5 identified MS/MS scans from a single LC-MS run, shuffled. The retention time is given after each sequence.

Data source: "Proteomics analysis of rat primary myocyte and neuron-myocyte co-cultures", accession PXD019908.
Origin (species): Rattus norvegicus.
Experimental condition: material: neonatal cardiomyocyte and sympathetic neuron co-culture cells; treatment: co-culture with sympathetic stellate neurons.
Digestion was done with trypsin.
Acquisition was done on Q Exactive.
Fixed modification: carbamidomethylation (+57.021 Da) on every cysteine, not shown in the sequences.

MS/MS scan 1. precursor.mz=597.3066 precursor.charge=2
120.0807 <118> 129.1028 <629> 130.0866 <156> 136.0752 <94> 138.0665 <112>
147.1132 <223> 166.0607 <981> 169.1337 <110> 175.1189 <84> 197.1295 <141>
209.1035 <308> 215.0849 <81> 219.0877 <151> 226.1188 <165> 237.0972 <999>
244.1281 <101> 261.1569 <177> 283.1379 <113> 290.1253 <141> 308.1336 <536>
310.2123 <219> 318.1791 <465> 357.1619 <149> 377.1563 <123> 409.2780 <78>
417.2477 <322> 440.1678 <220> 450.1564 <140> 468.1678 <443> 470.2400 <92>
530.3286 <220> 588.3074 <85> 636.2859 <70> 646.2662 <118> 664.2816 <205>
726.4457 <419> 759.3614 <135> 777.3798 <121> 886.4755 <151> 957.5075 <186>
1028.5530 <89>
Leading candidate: (+27.99)-HAACPVLVGNK (strong, 90%)
Fragment assignments:
m/z 129.10: y1-H2O
m/z 130.09: y1-NH3
m/z 138.07: a1
m/z 147.11: y1
m/z 166.06: b1
m/z 169.13: PV-CO internal
m/z 197.13: PV internal
m/z 209.10: a2
m/z 219.09: b2-H2O
m/z 237.10: b2
m/z 244.13: y2-NH3
m/z 261.16: y2
m/z 290.13: b3-H2O
m/z 308.13: b3
m/z 310.21: PVL internal
m/z 318.18: y3
m/z 409.28: PVLV internal
m/z 417.25: y4
m/z 440.17: a4
m/z 450.16: b4-H2O
m/z 468.17: b4
m/z 470.24: CPVL internal
m/z 530.33: y5
m/z 588.31: precursor-H2O++
m/z 646.27: b6-H2O
m/z 664.28: b6
m/z 726.45: y7
m/z 759.36: b7-H2O
m/z 777.38: b7
m/z 886.48: y8
m/z 957.51: y9
m/z 1028.55: y10
Elution time: 51.1 minutes

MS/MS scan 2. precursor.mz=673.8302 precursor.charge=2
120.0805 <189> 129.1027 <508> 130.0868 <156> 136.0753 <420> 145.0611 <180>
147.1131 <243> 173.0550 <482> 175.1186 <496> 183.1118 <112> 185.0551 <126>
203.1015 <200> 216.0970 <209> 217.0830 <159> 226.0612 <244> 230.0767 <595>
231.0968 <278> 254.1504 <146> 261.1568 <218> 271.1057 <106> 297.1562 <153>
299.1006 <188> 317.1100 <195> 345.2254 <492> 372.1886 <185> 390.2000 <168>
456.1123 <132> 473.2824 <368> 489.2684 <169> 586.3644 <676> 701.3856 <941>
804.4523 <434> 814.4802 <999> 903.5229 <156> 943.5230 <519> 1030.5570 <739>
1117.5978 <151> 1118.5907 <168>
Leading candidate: N(+0.98)GGSSELDLQGIR (very strong, 98%)
Fragment assignments:
m/z 145.06: a2
m/z 173.06: b2
m/z 175.12: y1
m/z 217.08: SE internal
m/z 230.08: b3
m/z 299.10: b4-H2O
m/z 317.11: b4
m/z 345.23: y3
m/z 473.28: y4
m/z 586.36: y5
m/z 701.39: y6
m/z 814.48: y7
m/z 943.52: y8
m/z 1030.56: y9
m/z 1117.60: y10
Elution time: 68.2 minutes

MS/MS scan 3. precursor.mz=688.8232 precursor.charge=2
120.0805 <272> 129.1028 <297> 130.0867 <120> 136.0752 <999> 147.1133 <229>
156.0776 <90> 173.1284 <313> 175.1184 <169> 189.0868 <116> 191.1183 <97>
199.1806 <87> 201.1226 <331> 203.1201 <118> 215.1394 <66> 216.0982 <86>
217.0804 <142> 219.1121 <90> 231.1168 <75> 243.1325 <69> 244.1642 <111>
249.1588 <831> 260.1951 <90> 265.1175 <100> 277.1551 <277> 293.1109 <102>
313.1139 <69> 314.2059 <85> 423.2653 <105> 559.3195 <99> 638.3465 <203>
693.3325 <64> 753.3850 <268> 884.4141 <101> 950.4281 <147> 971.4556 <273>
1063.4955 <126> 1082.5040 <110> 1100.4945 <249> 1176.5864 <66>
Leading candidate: LYESMN(+0.98)SQYLK (very strong, 98%)
Fragment assignments:
m/z 129.10: y1-H2O
m/z 130.09: y1-NH3
m/z 136.08: imm. Y
m/z 147.11: y1
m/z 189.09: ES-CO internal
m/z 216.10: SQ internal
m/z 217.08: ES internal
m/z 249.16: a2
m/z 260.20: y2
m/z 277.16: b2
m/z 423.27: y3
m/z 638.35: y5
m/z 753.39: y6
m/z 884.41: y7
m/z 971.46: y8
m/z 1100.49: y9
Elution time: 64.0 minutes

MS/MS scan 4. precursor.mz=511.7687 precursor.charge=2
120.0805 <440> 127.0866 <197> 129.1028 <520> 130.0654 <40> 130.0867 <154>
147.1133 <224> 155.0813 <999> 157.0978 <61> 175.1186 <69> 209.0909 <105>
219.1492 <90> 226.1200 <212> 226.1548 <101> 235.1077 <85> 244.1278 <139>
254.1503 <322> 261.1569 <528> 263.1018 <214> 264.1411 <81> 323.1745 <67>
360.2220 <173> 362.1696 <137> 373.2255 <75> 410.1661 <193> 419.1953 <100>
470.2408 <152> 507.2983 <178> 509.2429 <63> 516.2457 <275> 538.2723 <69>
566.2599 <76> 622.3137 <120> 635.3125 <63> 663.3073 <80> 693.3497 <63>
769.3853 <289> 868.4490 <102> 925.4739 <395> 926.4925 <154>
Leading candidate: PGVFDFVNK (very strong, 99%)
Fragment assignments:
m/z 120.08: imm. F
m/z 127.09: a2
m/z 129.10: y1-H2O
m/z 130.09: y1-NH3
m/z 147.11: y1
m/z 155.08: b2
m/z 157.10: GV internal
m/z 226.15: a3
m/z 235.11: FD-CO internal
m/z 244.13: y2-NH3
m/z 254.15: b3
m/z 261.16: y2
m/z 263.10: FD internal
m/z 360.22: y3
m/z 362.17: VFD internal
m/z 507.30: y4
m/z 516.25: b5
m/z 622.31: y5
m/z 635.31: a6
m/z 663.31: b6
m/z 769.39: y6
m/z 868.45: y7
m/z 925.47: y8
Elution time: 84.0 minutes

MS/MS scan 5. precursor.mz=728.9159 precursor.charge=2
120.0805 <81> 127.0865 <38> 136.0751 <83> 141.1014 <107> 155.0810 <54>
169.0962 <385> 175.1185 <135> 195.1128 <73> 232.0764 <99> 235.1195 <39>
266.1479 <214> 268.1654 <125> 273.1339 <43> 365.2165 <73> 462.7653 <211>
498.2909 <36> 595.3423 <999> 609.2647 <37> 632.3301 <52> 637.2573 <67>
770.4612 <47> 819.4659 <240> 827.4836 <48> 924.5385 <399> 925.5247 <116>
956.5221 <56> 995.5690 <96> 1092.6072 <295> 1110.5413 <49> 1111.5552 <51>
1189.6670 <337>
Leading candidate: PAVPPAPGPGQVTLR (very strong, 99%)
Fragment assignments:
m/z 127.09: PG-CO internal
m/z 141.10: a2
m/z 155.08: PG internal
m/z 169.10: b2
m/z 175.12: y1
m/z 195.11: PP internal
m/z 266.15: PPA internal
m/z 268.17: b3
m/z 365.22: b4
m/z 462.77: y9++
m/z 498.29: y10++
m/z 595.34: y12++
m/z 770.46: y7
m/z 827.48: y8
m/z 924.54: y9
m/z 995.57: y10
m/z 1092.61: y11
m/z 1189.67: y12
Elution time: 65.9 minutes